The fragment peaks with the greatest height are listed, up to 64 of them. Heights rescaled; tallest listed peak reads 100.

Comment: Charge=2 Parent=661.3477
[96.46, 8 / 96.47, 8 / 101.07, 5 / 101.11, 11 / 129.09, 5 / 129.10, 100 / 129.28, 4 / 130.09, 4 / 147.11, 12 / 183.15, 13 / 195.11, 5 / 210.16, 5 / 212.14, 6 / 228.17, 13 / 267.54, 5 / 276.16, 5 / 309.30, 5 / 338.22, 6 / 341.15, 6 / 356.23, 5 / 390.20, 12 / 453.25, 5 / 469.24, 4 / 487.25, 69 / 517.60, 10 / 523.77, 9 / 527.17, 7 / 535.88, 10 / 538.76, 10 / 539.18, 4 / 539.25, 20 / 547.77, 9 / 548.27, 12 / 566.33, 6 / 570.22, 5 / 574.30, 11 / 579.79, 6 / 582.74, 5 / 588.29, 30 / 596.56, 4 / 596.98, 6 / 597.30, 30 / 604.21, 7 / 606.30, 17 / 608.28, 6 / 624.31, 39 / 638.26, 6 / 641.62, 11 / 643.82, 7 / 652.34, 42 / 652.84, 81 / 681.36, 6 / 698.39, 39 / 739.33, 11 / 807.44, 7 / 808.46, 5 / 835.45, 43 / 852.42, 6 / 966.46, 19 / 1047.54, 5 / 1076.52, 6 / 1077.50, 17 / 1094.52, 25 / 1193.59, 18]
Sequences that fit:
1. KVQNLDHPNEK (0.99)
Molecular formula: C56H92N18O19 | Precursor mass error: +1.7 ppm | Share of listed intensity explained: 81% | Bonds covered: 10 of 10 | Protein: Large ribosomal subunit protein uL4 C-terminal domain-containing protein (WBGene00284752, A0A8R1V4J0) | Position in protein: 345-355 | Species: Pristionchus pacificus | Residues the ladder does not order: none
Fragment matches:
imm Q 101.07
a1 101.11
y1-H2O 129.10
y1-NH3 130.09
y1 147.11
b2-H2O 210.16
b2 228.17
y2 276.16
b3-H2O 338.22
PNE internal 341.15
b3 356.23
y3 390.20
b4-NH3 453.25
y4-H2O 469.24
y4 487.25
b9++ 523.77
y9-H2O++ 538.76
y9-NH3++ 539.25
y9++ 547.77
y9++ isotope 548.27
b5-NH3 566.33
b10++ 588.29
y10++ 597.30
y5-H2O 606.30
y5 624.31
parent-H2O++ 652.34
parent-NH3++ 652.84
b6-NH3 681.36
b6 698.39
y6 739.33
b7 835.45
y7 852.42
y8 966.46
y9-H2O 1076.52
y9-NH3 1077.50
y9 1094.52
y10 1193.59

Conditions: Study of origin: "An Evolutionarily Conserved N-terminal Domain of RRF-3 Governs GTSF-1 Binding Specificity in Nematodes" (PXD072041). The study's record names Caenorhabditis briggsae and Pristionchus pacificus. The sample: material: whole animals (gravid adults); genotype: wild type; treatment: IgG control (rabbit IgG); time: adult; extract: immunoprecipitation. The proteins underwent trypsin digestion. Instrument = Q Exactive Plus; fragmentation = HCD.